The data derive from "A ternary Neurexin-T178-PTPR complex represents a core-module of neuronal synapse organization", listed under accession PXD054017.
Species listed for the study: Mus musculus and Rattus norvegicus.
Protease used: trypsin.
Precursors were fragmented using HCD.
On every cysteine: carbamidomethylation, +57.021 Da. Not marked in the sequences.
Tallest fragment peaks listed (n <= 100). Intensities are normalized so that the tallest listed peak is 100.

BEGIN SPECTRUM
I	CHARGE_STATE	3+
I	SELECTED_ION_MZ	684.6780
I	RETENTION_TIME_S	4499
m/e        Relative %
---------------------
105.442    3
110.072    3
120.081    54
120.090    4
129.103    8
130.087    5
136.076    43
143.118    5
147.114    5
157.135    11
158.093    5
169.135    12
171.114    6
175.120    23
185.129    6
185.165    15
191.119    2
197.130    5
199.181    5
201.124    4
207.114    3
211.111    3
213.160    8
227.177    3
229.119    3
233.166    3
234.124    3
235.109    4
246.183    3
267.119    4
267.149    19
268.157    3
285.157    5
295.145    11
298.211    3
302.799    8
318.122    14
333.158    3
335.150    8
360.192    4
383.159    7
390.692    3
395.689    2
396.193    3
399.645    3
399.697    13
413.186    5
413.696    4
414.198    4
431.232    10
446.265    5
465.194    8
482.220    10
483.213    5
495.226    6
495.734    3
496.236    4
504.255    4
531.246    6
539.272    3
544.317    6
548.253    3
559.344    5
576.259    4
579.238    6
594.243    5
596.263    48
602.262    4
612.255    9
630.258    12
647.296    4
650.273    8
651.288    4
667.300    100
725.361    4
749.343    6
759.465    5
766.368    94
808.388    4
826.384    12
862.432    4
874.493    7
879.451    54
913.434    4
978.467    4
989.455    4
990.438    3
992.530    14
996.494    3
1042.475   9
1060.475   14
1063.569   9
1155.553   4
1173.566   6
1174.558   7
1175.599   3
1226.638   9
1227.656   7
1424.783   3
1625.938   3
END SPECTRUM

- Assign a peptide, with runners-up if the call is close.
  {"FFTSM[+15.9949]PVYAIIVANFCR": "very strong, 99%"}

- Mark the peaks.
  - 175.120: y1
- 335.150: y2
- 482.220: y3
- 596.263: y4
- 667.300: y5
- 766.368: y6
- 879.451: y7
- 992.530: y8
- 1063.569: y9
- 1226.638: y10
- 295.145: b2
- 396.193: b3
- 630.258: b5
- 826.384: b7
- 989.455: b8
- 1060.475: b9
- 1173.566: b10
- 158.093: y1-17
- 318.122: y2-17
- 465.194: y3-17
- 579.238: y4-17
- 650.273: y5-17
- 749.343: y6-17
- 862.432: y7-17
- 612.255: b5-18
- 1042.475: b9-18
- 1155.553: b10-18
- 267.149: a2
- 602.262: a5
- 143.118: internal VA-28
- 157.135: internal AI-28
- 169.135: internal PV-28
- 171.114: internal VA
- 185.129: internal AI
- 185.165: internal IV-28
- 197.130: internal PV
- 199.181: internal II-28
- 207.114: internal YA-28
- 213.160: internal IV
- 227.177: internal II
- 235.109: internal YA
- 285.157: internal VAN
- 298.211: internal AII
- 333.158: internal ANF
- 360.192: internal PVY
- 431.232: internal PVYA
- 544.317: internal PVYAI
- 120.081: imm F
- 136.076: imm Y